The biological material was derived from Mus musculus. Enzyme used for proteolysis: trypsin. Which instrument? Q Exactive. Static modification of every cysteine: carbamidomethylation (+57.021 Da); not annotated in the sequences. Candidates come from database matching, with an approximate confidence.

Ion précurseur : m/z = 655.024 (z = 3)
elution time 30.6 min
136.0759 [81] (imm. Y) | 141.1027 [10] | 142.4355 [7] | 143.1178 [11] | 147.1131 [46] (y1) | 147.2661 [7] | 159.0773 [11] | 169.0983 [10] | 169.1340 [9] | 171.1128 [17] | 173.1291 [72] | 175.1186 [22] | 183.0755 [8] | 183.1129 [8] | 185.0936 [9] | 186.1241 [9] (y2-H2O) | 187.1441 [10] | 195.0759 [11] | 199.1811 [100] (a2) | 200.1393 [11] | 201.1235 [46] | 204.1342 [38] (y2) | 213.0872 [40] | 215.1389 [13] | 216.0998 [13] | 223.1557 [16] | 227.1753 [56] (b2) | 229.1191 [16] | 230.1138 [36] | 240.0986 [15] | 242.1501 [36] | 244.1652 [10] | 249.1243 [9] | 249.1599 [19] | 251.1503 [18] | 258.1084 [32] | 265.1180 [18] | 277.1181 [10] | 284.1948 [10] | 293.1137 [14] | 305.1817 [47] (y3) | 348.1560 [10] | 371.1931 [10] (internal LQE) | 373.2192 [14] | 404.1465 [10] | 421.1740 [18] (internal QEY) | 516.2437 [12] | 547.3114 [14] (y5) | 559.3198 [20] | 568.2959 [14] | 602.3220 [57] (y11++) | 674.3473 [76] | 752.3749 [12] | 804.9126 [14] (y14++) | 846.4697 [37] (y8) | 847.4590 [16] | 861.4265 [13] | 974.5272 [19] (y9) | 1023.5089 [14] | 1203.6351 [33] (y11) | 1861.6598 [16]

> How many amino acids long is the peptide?
The peptide has 17 residues.

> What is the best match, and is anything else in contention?
ILQEYITQQGNKLETGK (0.99)

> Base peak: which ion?
The annotation at m/z 199.1811 is a2, which stands for the first 2 residues (IL), charge 1+, minus CO.

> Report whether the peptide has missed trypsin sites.
1, C-terminal to K12.

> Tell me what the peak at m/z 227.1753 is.
The peak at m/z 227.1753 is assigned to b2, which represents the first 2 residues (IL), charge 1+.

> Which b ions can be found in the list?
b2.